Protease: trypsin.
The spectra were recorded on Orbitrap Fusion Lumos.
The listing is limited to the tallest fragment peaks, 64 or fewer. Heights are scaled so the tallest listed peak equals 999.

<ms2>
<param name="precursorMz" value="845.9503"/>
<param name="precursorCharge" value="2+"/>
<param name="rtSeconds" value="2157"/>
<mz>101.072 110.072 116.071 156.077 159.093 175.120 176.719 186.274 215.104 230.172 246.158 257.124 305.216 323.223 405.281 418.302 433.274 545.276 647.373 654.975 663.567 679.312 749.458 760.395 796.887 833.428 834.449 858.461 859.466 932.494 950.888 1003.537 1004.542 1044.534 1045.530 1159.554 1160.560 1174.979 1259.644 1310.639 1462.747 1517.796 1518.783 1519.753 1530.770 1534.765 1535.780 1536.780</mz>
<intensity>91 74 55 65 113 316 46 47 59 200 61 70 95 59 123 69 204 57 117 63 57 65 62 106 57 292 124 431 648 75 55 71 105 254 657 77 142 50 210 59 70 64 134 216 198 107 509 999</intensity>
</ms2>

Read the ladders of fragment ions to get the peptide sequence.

The uncharged mass of the precursor at m/z 845.9503 (2+) is 1689.886 Da.

y series read C-terminus first; origin at water plus a proton (19.018):
y1 175.120: +156.102 = R
y2 246.158: +71.038 = A
y ion 858.461: +612.303 = a stretch of undetermined residues
y ion 1044.534: +186.073 = perhaps W, or A + D, or E + G (order unknown)
y ion 1159.554: +115.020 = D
From the final y ion to the whole peptide (MH+): 531.34 = perhaps A + R, or L/I + N, or Q + V, after taking off the terminal +304.21 (order unknown)

b series, N-terminal residue first, counted from a proton (1.007):
b1 433.274: +432.267 = Q with the terminal +304.21
b3 647.373: +214.099 = perhaps D + V (order unknown)
b5 833.428: +186.055 = perhaps A + D, or E + G (order unknown)
b6 932.494: +99.066 = V
b7 1003.537: +71.043 = A
b9 1259.644: +256.107 = a gap consistent with Q + Q
Between the last b ion and the whole peptide (MH+ - H2O): 413.24 = a stretch of undetermined residues

Across the two ladders, b 433.274 to the complement of y 1159.554: 99.07 = V
Across the two ladders, b 1259.644 to the complement of y 246.158: 186.10 = W

Combined: [+304.2071]-QVD[186.055 Da]VA[256.107 Da]WAR. These steps give only the mass of each gap.

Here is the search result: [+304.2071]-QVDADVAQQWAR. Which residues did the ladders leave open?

186.055 = AD (calculated 186.064)
256.107 = QQ (calculated 256.117)
Calculated mass 1689.876 Da; observed 1689.886 Da.

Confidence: 0.99
Peak labels: 175.120 [y_1], 246.158 [y_2], 858.461 [y_7], 1044.534 [y_9], 1159.554 [y_10], 433.274 [b_1], 647.373 [b_3], 833.428 [b_5], 932.494 [b_6], 1003.537 [b_7], 1259.644 [b_9], 405.281 [a_1], 101.072 [imm(Q)], 159.093 [imm(W)], 305.216 [whole tag]